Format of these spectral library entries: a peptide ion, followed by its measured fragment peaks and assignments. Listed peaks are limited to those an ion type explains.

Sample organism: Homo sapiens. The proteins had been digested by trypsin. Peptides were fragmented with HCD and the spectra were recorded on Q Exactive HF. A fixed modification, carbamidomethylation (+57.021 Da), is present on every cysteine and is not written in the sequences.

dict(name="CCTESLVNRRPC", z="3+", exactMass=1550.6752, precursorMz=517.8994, ms2=[(133.04,0.730,"a1"),(161.04,0.352,"y1-H2O"),(179.05,0.060,"y1"),(203.10,0.140,"internal TE-CO"),(231.10,0.187,"internal TE"),(262.09,0.041,"internal CT"),(276.10,0.242,"y2"),(293.07,0.056,"a2"),(300.12,0.046,"internal TES-H2O"),(318.13,0.052,"internal TES"),(321.07,0.213,"b2"),(401.22,0.043,"y6++"),(432.20,0.053,"y3"),(501.27,0.571,"y8++"),(556.79,0.135,"y9-H2O++"),(565.79,0.368,"y9++"),(571.28,0.045,"y4-NH3"),(607.31,0.043,"y10-H2O++"),(616.31,1.000,"y10++"),(685.32,0.337,"y5-NH3"),(687.81,0.043,"y11-NH3++"),(696.33,0.489,"y11++"),(784.39,0.367,"y6-NH3"),(897.47,0.056,"y7-NH3"),(984.50,0.187,"y8-NH3")])
How sure: 99%